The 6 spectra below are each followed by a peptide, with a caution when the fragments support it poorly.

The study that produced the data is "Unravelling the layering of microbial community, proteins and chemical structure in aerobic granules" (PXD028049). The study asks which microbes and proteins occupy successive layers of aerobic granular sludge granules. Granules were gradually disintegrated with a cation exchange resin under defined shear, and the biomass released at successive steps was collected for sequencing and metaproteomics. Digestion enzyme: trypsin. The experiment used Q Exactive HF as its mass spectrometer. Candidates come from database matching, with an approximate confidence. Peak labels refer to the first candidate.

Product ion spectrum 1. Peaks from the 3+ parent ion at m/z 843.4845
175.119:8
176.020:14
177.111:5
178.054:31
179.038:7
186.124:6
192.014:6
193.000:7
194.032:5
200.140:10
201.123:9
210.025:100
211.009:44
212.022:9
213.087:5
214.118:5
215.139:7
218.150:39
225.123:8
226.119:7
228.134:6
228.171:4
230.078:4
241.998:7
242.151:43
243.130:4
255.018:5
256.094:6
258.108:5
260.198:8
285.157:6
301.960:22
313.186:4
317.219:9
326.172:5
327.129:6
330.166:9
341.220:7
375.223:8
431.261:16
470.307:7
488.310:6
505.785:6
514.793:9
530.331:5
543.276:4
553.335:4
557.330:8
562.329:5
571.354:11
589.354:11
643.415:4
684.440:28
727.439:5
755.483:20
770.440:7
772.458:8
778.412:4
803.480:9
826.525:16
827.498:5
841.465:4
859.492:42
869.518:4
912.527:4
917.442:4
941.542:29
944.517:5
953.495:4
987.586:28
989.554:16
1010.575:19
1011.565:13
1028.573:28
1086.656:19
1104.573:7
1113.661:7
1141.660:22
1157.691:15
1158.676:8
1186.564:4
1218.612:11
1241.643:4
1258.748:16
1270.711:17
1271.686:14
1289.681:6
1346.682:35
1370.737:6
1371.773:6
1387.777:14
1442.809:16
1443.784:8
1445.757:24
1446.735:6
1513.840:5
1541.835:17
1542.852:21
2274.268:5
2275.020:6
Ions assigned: 859.492 [y8]; 218.150 [y2]; 941.542 [b9]; 1028.573 [b10]; 987.586 [y9]; 684.440 [b6]; 1141.660 [b11]; 755.483 [b7]; 1010.575 [b10-H2O]; 1086.656 [y10]; 1270.711 [b12]; 1541.835 [b15]; 1258.748 [y12]; 431.261 [y4]; 1442.809 [b14]; 826.525 [b8]; 1157.691 [y11]; 1387.777 [y13]; 1011.565 [b10-NH3]; 571.354 [b5]; 200.140 [y2-H2O]; 330.166 [int(SIE)]; 317.219 [y3]; 514.793 [b10^2+]; 201.123 [y2-NH3]; 772.458 [y7]; 1113.661 [a11]; 470.307 [b4]; 215.139 [int(TI)]; 186.124 [int(VN-CO)]; 285.157 [int(NVA)]; 1370.737 [y13-NH3]; 505.785 [b10-H2O^2+]; 562.329 [b11-H2O^2+]; 214.118 [int(VN)]; 530.331 [y5]; 258.108 [int(AAD)]; 228.171 [int(VK)]; 643.415 [y6]; 313.186 [int(VNV)]
Leading candidate: RVTITIAADSIETAVKSELVNVAK
Est. probability: 0.99

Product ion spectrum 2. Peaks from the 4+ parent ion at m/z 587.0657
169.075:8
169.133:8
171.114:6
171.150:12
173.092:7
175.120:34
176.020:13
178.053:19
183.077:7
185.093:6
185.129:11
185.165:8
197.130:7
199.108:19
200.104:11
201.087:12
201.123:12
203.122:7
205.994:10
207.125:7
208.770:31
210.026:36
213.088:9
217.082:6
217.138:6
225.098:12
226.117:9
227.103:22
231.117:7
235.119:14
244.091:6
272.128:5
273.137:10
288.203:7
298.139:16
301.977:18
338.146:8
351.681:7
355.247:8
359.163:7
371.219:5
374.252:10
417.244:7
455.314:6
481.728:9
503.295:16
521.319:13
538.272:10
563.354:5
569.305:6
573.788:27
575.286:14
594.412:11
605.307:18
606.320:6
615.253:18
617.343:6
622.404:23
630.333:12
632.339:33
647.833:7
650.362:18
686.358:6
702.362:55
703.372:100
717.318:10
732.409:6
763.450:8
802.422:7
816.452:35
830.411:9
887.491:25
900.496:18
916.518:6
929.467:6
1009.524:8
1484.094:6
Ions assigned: 703.372 [y6]; 816.452 [y7]; 632.339 [y5]; 573.788 [b10^2+]; 887.491 [y8]; 615.253 [b5]; 503.295 [y4]; 630.333 [b11^2+]; 225.098 [b2]; 201.123 [y2-NH3]; 374.252 [y3]; 538.272 [b9^2+]; 481.728 [b8^2+]; 686.358 [y6-NH3]
Leading candidate: HSFNEPHILAIAQAIAEERAK
Est. probability: 0.99

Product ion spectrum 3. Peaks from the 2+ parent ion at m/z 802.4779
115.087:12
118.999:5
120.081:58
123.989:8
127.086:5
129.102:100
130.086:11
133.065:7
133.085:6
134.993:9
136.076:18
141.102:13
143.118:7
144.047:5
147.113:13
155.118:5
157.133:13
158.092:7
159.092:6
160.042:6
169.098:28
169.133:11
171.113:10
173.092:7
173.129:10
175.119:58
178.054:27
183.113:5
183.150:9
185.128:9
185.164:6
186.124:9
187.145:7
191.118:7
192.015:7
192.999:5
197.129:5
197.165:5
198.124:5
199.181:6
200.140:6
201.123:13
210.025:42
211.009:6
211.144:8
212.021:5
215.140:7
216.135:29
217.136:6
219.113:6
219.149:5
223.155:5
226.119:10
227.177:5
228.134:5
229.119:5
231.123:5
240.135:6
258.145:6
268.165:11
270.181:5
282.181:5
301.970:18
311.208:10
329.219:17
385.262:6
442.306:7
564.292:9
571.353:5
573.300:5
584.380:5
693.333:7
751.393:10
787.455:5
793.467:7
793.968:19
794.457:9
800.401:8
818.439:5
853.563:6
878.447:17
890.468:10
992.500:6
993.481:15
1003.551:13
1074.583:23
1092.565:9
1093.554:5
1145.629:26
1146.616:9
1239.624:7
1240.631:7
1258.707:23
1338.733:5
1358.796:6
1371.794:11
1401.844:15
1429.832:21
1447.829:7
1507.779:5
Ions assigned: 175.119 [y1]; 120.081 [imm F]; 216.135 [b2]; 1145.629 [y10-NH3]; 1258.707 [y11-NH3]; 1074.583 [y9-NH3]; 1429.832 [b13]; 793.968 [p-NH3^2+]; 329.219 [b3]; 1401.844 [a13]; 1003.551 [y8-NH3]; 1371.794 [y12-NH3]; 890.468 [y7-NH3]; 751.393 [y6]; 311.208 [b3-H2O]; 442.306 [b4]; 158.092 [y1-NH3]; 793.467 [p-H2O^2+]; 1358.796 [b12]; 217.136 [b2 isotope]; 853.563 [b8]; 198.124 [b2-H2O]; 584.380 [b6]
Leading candidate: SKILAAIRQFMVAR
Est. probability: 0.99

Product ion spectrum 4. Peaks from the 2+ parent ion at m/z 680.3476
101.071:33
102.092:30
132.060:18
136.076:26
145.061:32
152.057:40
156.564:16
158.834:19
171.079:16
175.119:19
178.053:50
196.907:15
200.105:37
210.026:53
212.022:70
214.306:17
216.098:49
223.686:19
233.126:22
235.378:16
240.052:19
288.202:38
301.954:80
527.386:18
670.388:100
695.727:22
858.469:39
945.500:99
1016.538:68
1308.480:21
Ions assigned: 670.388 [y6]; 945.500 [y9]; 1016.538 [y10]; 216.098 [b3]; 858.469 [y8]; 101.071 [imm Q]; 145.061 [b2]; 175.119 [y1]
Leading candidate: SGAQASSTPLSPTR
Est. probability: 0.99

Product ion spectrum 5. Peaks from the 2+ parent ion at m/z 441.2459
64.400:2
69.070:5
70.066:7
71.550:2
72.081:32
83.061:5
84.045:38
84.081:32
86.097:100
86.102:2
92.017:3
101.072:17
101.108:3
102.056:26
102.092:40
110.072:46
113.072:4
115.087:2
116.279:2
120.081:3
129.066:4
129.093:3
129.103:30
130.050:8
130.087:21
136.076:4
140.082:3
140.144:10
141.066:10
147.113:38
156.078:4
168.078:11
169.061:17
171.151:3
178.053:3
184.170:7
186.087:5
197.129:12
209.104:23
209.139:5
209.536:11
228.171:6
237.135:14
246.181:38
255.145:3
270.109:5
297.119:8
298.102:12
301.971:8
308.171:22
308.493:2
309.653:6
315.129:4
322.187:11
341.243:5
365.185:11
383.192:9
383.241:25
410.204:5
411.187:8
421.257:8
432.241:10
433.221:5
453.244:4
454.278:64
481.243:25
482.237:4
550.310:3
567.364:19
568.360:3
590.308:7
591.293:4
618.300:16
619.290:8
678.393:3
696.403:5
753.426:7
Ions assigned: 86.097 [imm L/I]; 454.278 [y4]; 110.072 [imm H]; 147.113 [y1]; 84.045 [imm E-H2O]; 84.081 [imm K-NH3]; 72.081 [imm V]; 129.103 [y1-H2O]; 102.056 [imm E]; 308.171 [int(HVA)]; 130.087 [y1-NH3]; 567.364 [y5]; 169.061 [b2-NH3]; 237.135 [int(HV)]; 298.102 [b3-NH3]; 168.078 [b2-H2O]; 432.241 [p-H2O^2+]; 411.187 [b4-NH3]; 421.257 [int(LHVA)]; 297.119 [b3-H2O]; 696.403 [y6]; 186.087 [b2]; 410.204 [b4-H2O]; 209.139 [int(HV-CO)]; 315.129 [b3]; 678.393 [y6-H2O]; 101.108 [imm K]
Leading candidate: ANELHVAK
Est. probability: 0.35
Other contenders: ANELHAVK, 0.05; anything else, 0.60
The order of two neighbouring residues is in doubt.

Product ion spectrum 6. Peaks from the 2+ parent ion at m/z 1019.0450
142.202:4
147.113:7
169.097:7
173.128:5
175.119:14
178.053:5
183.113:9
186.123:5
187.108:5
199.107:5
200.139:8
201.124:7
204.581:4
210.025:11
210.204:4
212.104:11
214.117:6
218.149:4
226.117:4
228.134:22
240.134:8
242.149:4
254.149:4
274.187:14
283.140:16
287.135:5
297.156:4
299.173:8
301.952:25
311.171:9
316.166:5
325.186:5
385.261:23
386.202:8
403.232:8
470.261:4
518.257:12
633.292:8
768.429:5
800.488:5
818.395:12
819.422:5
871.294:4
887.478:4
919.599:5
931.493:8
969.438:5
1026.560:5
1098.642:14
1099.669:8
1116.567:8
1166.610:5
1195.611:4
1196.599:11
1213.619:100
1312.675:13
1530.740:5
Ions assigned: none made
Leading candidate: not identified